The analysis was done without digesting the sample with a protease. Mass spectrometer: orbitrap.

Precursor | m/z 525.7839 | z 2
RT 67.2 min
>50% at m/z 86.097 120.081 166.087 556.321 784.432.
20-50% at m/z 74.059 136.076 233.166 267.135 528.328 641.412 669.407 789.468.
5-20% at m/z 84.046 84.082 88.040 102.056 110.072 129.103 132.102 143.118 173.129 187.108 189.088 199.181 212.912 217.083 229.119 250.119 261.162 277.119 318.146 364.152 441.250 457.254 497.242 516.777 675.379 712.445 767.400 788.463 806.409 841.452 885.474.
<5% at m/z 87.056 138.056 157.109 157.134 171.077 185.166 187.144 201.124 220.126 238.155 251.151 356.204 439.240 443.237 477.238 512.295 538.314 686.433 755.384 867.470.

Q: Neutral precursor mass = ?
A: That works out to 1049.553 Da: (m/z − 1.00728) × 2.

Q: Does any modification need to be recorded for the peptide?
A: Negative.

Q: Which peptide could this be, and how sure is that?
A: RQATVLDTF
Chance of being right: 0.99

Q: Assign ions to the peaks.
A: {"74.059": "imm. T", "84.046": "imm. Q-NH3", "86.097": "imm. L/I", "88.040": "imm. D", "120.081": "imm. F", "166.087": "y1", "173.129": "TV-CO internal", "189.088": "DT-CO internal", "201.124": "TV internal", "217.083": "DT internal", "220.126": "b4-H2O²⁺", "229.119": "LD internal", "267.135": "y2", "356.204": "b3", "364.152": "y3-H2O", "439.240": "b4-H2O", "457.254": "b4", "477.238": "y4-H2O", "516.777": "precursor-H2O²⁺", "528.328": "a5", "538.314": "b5-H2O", "556.321": "b5", "641.412": "a6", "669.407": "b6", "767.400": "b7-NH3", "784.432": "b7", "867.470": "b8-H2O", "885.474": "b8"}

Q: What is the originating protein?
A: Dysbindin domain-containing protein 1 (DBNDD1, Q9H9R9), residues 141 to 149.

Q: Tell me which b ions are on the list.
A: b3, b4, b5, b6, b7 and b8.

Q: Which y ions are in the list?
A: y1 and y2.

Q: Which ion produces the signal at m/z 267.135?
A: Peak at m/z 267.135, assigned y2: the last 2 residues (TF), charge 1+.